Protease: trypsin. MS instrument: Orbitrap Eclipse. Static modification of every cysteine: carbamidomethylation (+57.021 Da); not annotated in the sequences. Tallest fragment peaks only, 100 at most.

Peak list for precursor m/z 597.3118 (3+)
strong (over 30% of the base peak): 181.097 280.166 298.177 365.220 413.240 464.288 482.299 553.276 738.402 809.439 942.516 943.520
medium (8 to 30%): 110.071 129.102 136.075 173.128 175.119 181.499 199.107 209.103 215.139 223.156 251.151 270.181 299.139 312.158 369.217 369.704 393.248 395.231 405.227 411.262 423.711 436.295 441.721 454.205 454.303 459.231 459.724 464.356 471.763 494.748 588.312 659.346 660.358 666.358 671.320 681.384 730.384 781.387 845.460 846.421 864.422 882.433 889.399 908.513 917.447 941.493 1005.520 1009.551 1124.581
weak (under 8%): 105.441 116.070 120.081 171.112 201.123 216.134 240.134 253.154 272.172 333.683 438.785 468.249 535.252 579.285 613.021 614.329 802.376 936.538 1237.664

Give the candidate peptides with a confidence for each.
HASGTVLDTVAGGGHLAAR
Conf.: 90%

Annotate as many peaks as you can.
y1 +R at 175.119, y7 at 681.384, y8 +G at 738.402, y8^2 at 369.704, y9 +A at 809.439, y9^2 at 405.227, y10 +V at 908.513, y11 +T at 1009.551, y12 +D at 1124.581, y13 +L at 1237.664, b2 +HA at 209.103, b5 +SGT at 454.205, b6 +V at 553.276, b7 +L at 666.358, b7^2 at 333.683, b8 +D at 781.387, b9 +T at 882.433, b9^2 at 441.721, y14-NH3^2 at 660.358, b9-H2O at 864.422, Imm-H at 110.071
Another precursor seems to contribute: REGYTPAAAAAAAASASPR, charge 3, m/z 596.97; its peaks: y2 at 272.172, y6 at 588.312, y7 at 659.346, y8 at 730.384, b9 at 917.447